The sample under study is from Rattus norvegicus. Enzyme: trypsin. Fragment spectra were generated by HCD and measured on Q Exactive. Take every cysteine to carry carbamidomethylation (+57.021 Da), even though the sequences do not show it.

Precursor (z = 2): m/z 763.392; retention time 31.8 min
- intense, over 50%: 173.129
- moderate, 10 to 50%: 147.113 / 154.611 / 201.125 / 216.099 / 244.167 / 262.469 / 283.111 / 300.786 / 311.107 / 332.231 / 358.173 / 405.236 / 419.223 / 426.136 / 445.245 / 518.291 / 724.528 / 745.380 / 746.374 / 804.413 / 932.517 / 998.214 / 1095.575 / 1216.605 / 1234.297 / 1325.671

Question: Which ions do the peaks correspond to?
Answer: 147.113 y1+, 332.231 y3+, 804.413 y7+, 932.517 y8+, 1095.575 y9+, 1325.671 y11+, 201.125 b2+, 173.129 a2+

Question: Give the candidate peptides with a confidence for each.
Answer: TVTEYKVEEDGKK (prob. 0.99)

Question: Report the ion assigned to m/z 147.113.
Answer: m/z 147.113 is assigned as y1+, that is, the last residue (K), charge 1+.

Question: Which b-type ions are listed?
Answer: b2.